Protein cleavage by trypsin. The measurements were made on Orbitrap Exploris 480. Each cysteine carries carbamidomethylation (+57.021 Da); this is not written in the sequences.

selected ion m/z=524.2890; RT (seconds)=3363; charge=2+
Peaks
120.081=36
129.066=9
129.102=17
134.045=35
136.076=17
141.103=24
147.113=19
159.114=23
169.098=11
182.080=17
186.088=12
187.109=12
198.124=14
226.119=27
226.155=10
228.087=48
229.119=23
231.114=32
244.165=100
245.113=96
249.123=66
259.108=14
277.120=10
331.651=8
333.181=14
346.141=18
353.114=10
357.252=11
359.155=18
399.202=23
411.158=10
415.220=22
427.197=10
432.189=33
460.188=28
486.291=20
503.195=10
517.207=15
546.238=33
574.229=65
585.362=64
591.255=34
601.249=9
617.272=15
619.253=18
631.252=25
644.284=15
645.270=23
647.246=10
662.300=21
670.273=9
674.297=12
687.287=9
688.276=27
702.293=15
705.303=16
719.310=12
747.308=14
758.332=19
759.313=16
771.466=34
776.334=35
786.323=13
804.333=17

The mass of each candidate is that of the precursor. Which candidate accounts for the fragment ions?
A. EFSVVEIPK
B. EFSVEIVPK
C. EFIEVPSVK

Pick A, EFSVVEIPK.

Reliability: 0.99
Labelled peaks:
* 120.08 = imm(F)
* 129.10 = y1-H2O
* 147.11 = y1
* 226.16 = y2-H2O
* 244.17 = y2
* 249.12 = a2
* 259.11 = b2-H2O
* 277.12 = b2
* 346.14 = b3-H2O
* 357.25 = y3
* 415.22 = internal-SVVE
* 486.29 = y4
* 585.36 = y5
* 771.47 = y7